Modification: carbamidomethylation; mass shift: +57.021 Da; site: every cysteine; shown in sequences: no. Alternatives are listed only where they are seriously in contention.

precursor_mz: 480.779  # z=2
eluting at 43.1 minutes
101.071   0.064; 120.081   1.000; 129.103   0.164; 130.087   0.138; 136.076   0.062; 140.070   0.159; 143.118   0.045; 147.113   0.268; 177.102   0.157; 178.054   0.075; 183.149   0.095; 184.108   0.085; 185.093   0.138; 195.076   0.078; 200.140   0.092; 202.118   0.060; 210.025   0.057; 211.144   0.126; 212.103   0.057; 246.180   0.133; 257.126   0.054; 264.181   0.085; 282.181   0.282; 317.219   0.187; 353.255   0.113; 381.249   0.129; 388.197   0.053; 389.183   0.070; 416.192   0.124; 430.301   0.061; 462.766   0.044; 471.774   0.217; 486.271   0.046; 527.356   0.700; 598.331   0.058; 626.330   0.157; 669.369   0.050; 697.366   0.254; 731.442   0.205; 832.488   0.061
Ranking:
1) QTGFPLAVK - 99%
Modified residues: none; Formula: C45H73N11O12; Bonds covered: 7 of 8; Precursor neutral mass: 959.543 Da
Assigned peaks: 147.113 is y1 +K | 246.180 is y2 +V | 317.219 is y3 +A | 430.301 is y4 +L | 527.356 is y5 +P | 264.181 is y5^2 | 731.442 is y7 +GF | 832.488 is y8 +T | 129.103 is y1-H2O | 130.087 is y1-NH3 | 212.103 is b2-H2O | 416.192 is b4-H2O | 626.330 is b6-H2O | 697.366 is b7-H2O | 101.071 is a1 | 202.118 is a2 | 471.774 is p-H2O^2 | 183.149 is internal PL-CO | 211.144 is internal PL | 282.181 is internal PLA | 381.249 is internal PLAV | 120.081 is Imm-F

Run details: Enzyme: trypsin. Fragmentation by HCD; spectra measured on Q Exactive.